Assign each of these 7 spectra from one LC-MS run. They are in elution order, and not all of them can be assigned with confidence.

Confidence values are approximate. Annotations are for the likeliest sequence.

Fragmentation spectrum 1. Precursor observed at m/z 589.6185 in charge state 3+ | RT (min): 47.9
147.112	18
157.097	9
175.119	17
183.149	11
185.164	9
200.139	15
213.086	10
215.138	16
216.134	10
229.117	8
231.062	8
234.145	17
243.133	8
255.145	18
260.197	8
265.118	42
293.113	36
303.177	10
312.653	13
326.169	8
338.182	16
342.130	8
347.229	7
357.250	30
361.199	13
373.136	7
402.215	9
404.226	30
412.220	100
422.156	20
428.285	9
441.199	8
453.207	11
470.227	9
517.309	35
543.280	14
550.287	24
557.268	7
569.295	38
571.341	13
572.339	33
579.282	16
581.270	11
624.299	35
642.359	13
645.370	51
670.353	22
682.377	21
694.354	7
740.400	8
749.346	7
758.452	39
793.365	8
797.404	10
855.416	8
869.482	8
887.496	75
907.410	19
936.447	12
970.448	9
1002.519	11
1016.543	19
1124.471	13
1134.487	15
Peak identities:
147.112	y1 +K
260.197	y2 +L
357.250	y3 +P
428.285	y4 +A
572.339	y6 +GS
740.400	y8 +D(-18.01)A
855.416	y9 +D
970.448	y10 +D
470.227	b4
569.295	b5 +V
682.377	b6 +L
797.404	b7 +D
1124.471	b10 +DDD(-18.01)
Best hit: KPEDVLDDDD(-18.01)AGSAPLK (favoured, 65%); alternatively KPEDVLDDD(-18.01)DAGSAPLK (outside chance, 15%); alternatively KPEDVLDD(-18.01)DDAGSAPLK (outside chance, 5%)
Too few site-determining ions to place the modification firmly.

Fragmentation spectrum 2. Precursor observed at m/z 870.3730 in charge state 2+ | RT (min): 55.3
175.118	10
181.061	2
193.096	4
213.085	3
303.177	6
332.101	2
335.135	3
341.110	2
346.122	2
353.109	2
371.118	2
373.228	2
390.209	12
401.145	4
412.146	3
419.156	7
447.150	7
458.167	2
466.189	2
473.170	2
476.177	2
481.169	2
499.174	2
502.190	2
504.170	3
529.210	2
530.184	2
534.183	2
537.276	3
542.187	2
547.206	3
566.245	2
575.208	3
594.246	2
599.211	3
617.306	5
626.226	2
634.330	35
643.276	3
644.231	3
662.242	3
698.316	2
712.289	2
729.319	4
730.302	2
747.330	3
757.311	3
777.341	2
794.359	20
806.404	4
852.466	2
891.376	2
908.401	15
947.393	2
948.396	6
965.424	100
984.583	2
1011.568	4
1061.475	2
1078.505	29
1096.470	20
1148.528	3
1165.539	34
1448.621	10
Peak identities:
175.118	y1 +R
303.177	y2 +Q
390.209	y3 +S
537.276	y4 +F
634.330	y5 +P
794.359	y6 +C(+57.02)
908.401	y7 +N
965.424	y8 +G
1078.505	y9 +I
1165.539	y10 +S
1448.621	y13 +D(-18.01)GE
575.208	b6
662.242	b7 +S
617.306	y5-NH3
891.376	y7-NH3
948.396	y8-NH3
1061.475	y9-NH3
644.231	b7-H2O
757.311	b8-H2O
332.101	int(GNC(+57.02))
371.118	int(D(-18.01)GES)
447.150	int(YD(-18.01)GE)
Best hit: AGYD(-18.01)GESIGNC(+57.02)PFSQR (uncertain, 55%); alternatively AGYDGE(-18.01)SIGNC(+57.02)PFSQR (outside chance, 30%)
Too few site-determining ions to place the modification firmly.

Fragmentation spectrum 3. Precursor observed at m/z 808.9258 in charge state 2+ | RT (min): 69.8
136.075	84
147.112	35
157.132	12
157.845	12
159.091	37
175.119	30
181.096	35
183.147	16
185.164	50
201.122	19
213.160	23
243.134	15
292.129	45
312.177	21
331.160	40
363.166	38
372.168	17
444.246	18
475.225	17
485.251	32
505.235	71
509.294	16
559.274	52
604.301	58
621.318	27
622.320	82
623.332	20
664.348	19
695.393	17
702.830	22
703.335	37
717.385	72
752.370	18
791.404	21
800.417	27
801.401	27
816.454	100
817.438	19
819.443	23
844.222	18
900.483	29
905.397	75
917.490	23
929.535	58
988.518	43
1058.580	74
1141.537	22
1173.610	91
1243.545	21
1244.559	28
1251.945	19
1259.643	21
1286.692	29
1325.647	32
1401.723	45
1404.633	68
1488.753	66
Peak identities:
175.119	y1 +R
505.235	y5
604.301	y6 +V
717.385	y7 +L
816.454	y8 +V
929.535	y9 +I
1058.580	y10 +E
1173.610	y11 +D
1286.692	y12 +I
1401.723	y13 +D
1488.753	y14 +S
331.160	b3 +KSD
444.246	b4 +I
559.274	b5 +D
801.401	b7 +EI
800.417	prec-NH3^2
185.164	int(IV-CO)
213.160	int(IV)
243.134	int(EI)
Best hit: KSDIDEIVLVGGS(+27.99)TR (uncertain, 55%); alternatively KSDIDEIVLVGGST(+27.99)R (outside chance, 30%)
Too few site-determining ions to place the modification firmly.

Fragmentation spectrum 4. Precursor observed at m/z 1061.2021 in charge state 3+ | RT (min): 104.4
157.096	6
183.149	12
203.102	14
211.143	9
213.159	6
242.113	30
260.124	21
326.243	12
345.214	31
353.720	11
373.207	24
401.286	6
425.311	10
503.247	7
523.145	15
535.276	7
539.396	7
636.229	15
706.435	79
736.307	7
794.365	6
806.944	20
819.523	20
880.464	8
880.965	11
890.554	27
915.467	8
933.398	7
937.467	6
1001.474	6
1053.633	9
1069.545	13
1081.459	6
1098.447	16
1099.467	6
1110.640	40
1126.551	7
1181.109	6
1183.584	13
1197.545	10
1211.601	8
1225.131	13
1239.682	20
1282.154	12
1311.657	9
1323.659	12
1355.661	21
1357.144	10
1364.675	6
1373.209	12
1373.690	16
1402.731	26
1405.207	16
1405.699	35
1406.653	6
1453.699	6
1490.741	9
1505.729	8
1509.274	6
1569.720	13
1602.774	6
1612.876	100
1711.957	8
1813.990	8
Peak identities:
401.286	y3 +ILR
706.435	y6 +PHA
353.720	y6^2
819.523	y7 +L
890.554	y8 +A
1053.633	y9 +Y
1110.640	y10 +G
1239.682	y11 +E
1402.731	y12 +Y
1612.876	y14 +PI
806.944	y14^2
1711.957	y15 +V
1181.109	y22^2
1282.154	y24^2 +DS
1405.207	y26^2 +VM(+15.99)
203.102	b2 +TT
260.124	b3 +G
373.207	b4 +I
1569.720	b16
345.214	y6-NH3^2
1373.209	y26-CH4SO^2
242.113	b3-H2O
1406.653	b15-CH4SO
1505.729	b16-CH4SO
1602.774	b17-CH4SO
157.096	int(GV)
183.149	int(PI-CO)
211.143	int(PI)
213.159	int(IV)
503.247	int(PIYE)
1405.699	y26^2 iso1
Best hit: TTGIVM(+15.99)DSGD(-18.01)GVTHTVPIYEGYALPHAILR (uncertain, 45%); alternatively TTGIVM(+15.99)DSGDGVT(-18.01)HTVPIYEGYALPHAILR (outside chance, 15%); alternatively TTGIVM(+15.99)DSGDGVTHT(-18.01)VPIYEGYALPHAILR (outside chance, 15%); alternatively TTGIVM(+15.99)D(-18.01)SGDGVTHTVPIYEGYALPHAILR (outside chance, 10%)
Too few site-determining ions to place the modification firmly.

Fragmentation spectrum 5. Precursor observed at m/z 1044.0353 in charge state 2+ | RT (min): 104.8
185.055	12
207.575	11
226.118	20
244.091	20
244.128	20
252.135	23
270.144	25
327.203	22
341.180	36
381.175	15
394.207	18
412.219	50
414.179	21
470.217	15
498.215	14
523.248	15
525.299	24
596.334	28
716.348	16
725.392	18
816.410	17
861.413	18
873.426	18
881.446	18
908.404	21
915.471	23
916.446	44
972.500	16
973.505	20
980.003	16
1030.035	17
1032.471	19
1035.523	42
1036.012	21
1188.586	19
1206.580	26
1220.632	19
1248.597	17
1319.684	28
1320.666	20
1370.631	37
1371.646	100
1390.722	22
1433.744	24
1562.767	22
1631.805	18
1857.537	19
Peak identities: -
Best hit: unidentified

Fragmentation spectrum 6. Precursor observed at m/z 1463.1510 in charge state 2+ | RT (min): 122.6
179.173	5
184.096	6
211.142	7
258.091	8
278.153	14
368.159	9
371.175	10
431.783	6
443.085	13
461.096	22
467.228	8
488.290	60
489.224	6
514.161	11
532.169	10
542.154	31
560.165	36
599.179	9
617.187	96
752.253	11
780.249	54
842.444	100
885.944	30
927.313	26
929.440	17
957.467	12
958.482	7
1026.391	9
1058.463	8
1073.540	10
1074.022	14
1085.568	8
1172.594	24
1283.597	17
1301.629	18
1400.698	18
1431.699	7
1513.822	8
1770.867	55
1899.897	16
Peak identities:
278.153	y2 +MK
488.290	y4 +PI
842.444	y7 +PQE
957.467	y8 +D
1085.568	y9 +K
1172.594	y10 +S
1301.629	y11 +E
1400.698	y12 +V
1770.867	y15 +PC(+57.02)I
885.944	y15^2
1899.897	y16 +E
1073.540	y18^2 +FV
461.096	b4
560.165	b5 +V
617.187	b6 +G
780.249	b7 +Y
927.313	b8 +F
1026.391	b9 +V
443.085	b4-H2O
542.154	b5-H2O
599.179	b6-H2O
532.169	a5
752.253	a7
211.142	int(PI)
258.091	int(PC(+57.02))
368.159	int(GYF)
371.175	int(PC(+57.02)I)
467.228	int(VGYF)
Best hit: C(+39.99)DDSVGYFVEPC(+57.02)IVESKDPQEPIMK (favoured, 70%)

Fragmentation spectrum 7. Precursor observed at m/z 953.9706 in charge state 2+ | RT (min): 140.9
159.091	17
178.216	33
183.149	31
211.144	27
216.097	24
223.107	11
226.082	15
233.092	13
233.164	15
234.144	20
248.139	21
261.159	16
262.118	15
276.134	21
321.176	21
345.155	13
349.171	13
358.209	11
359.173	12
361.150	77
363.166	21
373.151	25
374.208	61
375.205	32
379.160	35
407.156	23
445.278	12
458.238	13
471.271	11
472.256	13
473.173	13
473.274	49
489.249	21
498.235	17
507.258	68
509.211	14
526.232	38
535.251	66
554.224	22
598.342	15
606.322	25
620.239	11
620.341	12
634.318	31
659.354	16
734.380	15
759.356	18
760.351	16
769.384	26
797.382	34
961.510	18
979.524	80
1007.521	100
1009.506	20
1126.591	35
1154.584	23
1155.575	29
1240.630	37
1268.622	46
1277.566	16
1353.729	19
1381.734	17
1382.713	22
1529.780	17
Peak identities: -
Best hit: no peptide assigned

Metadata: The material is from Homo sapiens. Sample conditions: material: retinal pigment epithelium, organelle-enriched fraction; clinical group: early AMD (Minnesota Grading System stage 2). The proteins underwent trypsin digestion. Source instrument: Orbitrap Fusion Lumos.